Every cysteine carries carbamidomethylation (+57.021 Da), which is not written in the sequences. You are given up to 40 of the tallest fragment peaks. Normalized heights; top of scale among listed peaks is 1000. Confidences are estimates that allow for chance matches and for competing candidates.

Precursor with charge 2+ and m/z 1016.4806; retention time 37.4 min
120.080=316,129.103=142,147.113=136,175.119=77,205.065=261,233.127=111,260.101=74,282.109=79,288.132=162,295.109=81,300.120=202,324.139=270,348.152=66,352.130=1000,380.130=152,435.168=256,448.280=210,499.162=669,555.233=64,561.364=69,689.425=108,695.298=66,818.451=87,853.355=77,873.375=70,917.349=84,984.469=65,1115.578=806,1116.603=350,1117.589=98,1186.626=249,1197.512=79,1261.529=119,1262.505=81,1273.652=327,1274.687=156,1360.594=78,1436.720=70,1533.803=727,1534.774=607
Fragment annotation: 147.113 is y1 +K, 448.280 is y4 +STL, 561.364 is y5 +I, 689.425 is y7 +GA, 818.451 is y8 +E, 1115.578 is y11 +PAE, 1186.626 is y12 +A, 1273.652 is y13 +S, 1436.720 is y14 +Y, 1533.803 is y15 +P, 205.065 is b2 +M[+15.9949]G, 352.130 is b3 +F, 499.162 is b4 +M[+15.9949], 917.349 is b8, 129.103 is y1-H2O, 288.132 is b3-CH4SO, 435.168 is b4-CH4SO, 853.355 is b8-CH4SO, 324.139 is a3, 984.469 is parent-CH4SO²⁺, 295.109 is internal-FM[+15.9949], 348.152 is internal-PYS, 120.080 is imm(F)
Best match: M[+15.9949]GFM[+15.9949]PYSAPAEEGAISTLK
Estimated confidence: almost certain, 99%
Modifications: oxidation on M1 and oxidation on M4
Error: +6.8 ppm
Intensity explained: 72%
Bond coverage: 12 of 18
Neutral mass: 2030.947 Da

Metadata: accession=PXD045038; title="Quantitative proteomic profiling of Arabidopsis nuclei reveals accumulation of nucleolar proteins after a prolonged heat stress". In terms of species, the sample is from Arabidopsis thaliana. Experimental condition: strain: Col-0; material: seedling nuclei; time: 15-day-old seedlings; medium: MS medium with 1% sucrose; extract: nuclear protein extract. The peptides come from proteins digested with trypsin. What were the spectra measured on? Q Exactive Plus.